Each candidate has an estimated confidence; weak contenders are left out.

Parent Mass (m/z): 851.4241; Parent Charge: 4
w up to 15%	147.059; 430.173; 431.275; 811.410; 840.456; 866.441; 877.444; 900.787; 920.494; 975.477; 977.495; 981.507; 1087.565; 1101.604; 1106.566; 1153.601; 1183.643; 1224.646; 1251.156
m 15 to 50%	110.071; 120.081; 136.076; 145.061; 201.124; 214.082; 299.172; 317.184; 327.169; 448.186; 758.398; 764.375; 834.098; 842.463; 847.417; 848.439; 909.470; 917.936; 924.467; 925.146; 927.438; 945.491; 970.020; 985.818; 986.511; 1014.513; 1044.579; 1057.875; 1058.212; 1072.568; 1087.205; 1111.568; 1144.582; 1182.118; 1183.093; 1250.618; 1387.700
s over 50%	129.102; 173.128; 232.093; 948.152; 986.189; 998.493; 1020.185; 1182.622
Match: SGSICLAAAEHGYSQADLLKYIIAYSMDRQK
Probability: 99%
Monoisotopic mass: 3401.6748 Da
Error: -2.2 ppm
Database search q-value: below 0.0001
From protein: ATP-grasp domain-containing protein (Amuc_0730, B2UQ32)
Neutral mass: 3401.667 Da
Residues the ladder does not order: S1-G2, A9-E10, Y13-L19, I23-A24, M27-D28, R29-K31
Assigned peaks:
  110.071 imm H
  129.102 y1-H2O
  136.076 imm Y
  145.061 b2
  173.128 internal-SI-CO
  201.124 internal-SI
  214.082 b3-H2O
  232.093 b3
  327.169 b4-H2O
  430.173 b5-H2O
  431.275 y3
  448.186 b5
  758.398 y12^2
  764.375 y6
  834.098 y21^3
  900.787 y23^3
  909.470 b26^3
  920.494 y15-NH3^2
  924.467 y24^3
  927.438 y7
  948.152 y25^3
  1020.185 y27^3
  1057.875 y28^3
  1058.212 y28^3 isotope
  1111.568 y9
  1144.582 y19-H2O^2
  1153.601 y19^2
  1182.118 y20^2
  1182.622 y20^2 isotope
  1224.646 y10
  1250.618 y21^2
  1387.700 y11

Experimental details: The sample derives from Akkermansia muciniphila ATCC BAA-835. Sample conditions: strain: MucT (ATCC BAA-835); material: cells; medium: basal medium; treatment: vehicle control; time: 21 h. The digesting enzyme was trypsin. The spectra come from Orbitrap Exploris 480, and fragmentation was by HCD.